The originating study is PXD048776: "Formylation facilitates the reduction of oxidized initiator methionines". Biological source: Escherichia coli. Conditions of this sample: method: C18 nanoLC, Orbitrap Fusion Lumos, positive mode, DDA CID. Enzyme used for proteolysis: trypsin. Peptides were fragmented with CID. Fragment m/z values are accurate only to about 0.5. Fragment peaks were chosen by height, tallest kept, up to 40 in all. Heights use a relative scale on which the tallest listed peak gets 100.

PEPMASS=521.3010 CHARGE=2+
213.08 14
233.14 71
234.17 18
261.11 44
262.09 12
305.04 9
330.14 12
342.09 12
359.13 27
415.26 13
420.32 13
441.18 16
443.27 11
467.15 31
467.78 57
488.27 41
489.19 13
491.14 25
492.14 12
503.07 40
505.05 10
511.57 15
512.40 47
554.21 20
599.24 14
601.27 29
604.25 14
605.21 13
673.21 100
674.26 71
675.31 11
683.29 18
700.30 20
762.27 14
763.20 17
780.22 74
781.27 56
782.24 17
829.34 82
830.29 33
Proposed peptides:
#1 LVEVLESPR, probability 99%
Mass error: +0.8 ppm; Share of listed intensity explained: 33%; Cleavages seen: 5 of 8; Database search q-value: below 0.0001; Order taken from the database: L1-V2, S7-R9
Annotated peaks: 829.34 [y7+] | 512.40 [precursor-H2O++] | 488.27 [y4+] | 830.29 [y7+ iso1] | 601.27 [y5+] | 359.13 [y3+] | 700.30 [y6+] | 554.21 [b5+] | 683.29 [b6+] | 441.18 [b4+] | 213.08 [b2+] | 489.19 [y4+ iso1] | 415.26 [y7++] | 342.09 [b3+]